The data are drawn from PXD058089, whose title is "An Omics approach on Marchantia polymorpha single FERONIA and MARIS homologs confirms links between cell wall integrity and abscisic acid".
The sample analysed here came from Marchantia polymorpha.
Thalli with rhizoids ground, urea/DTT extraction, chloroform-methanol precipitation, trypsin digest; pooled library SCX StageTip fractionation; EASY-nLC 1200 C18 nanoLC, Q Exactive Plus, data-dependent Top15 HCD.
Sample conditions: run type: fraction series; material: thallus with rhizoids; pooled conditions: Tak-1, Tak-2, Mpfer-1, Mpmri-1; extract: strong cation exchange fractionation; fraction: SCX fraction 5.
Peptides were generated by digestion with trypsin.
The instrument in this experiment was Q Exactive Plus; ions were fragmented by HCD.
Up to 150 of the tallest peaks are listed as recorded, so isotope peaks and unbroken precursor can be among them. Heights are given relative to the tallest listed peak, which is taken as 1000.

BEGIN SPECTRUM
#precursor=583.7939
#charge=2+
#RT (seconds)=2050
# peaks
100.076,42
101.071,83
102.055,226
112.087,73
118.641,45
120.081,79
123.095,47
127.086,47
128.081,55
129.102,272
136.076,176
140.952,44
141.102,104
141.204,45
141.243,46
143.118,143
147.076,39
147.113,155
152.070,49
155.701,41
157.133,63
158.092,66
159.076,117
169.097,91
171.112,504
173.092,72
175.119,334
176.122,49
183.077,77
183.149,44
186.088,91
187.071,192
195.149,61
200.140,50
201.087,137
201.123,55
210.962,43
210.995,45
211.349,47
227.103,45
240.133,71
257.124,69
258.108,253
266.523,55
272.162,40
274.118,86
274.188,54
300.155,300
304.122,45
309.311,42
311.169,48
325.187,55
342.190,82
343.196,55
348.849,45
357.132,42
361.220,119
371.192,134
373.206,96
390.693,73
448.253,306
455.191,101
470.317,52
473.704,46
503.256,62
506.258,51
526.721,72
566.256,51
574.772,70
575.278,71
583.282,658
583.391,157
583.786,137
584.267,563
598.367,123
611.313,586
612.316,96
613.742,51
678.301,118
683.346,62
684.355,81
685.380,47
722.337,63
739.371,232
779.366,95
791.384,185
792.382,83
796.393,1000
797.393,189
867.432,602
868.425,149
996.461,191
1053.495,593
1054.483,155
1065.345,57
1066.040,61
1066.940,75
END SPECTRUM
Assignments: y1 +R at 175.119, y2 +V at 274.188, y3 +S at 361.220, y4 +S at 448.253, y5 +Y at 611.313, y6 +Q at 739.371, y7 +G at 796.393, y8 +A at 867.432, y10 +GE at 1053.495, b2 +LG at 171.112, b3 +E at 300.155, b4 +A at 371.192, y1-17 at 158.092, y7-17 at 779.366, a2 at 143.118, a3 at 272.162, a4 at 343.196, prec-17^2 at 575.278, internal-GE-28 at 159.076, internal-EA-28 at 173.092, internal-EA-18 at 183.077, internal-GQ at 186.088, internal-GE at 187.071, internal-EA at 201.087, internal-AGQ at 257.124, internal-GEA at 258.108, imm Q at 101.071, imm E at 102.055, imm R-17 at 112.087, imm Y at 136.076, y1 isotope at 176.122, y5 isotope at 612.316, y7 isotope at 797.393
ID: LGEAGQYSSVR
Certainty: 0.99
Formula: C49H79N15O18
Calculated monoisotopic mass: 1165.5728 Da
Intensity explained: 55%
Bonds covered: 10 of 10
Source protein: CCR4-NOT transcription complex subunit 1-like (AXG93_4421s1330, A0A176WFJ4)
Species: Marchantia polymorpha
Residues the ladder does not order: none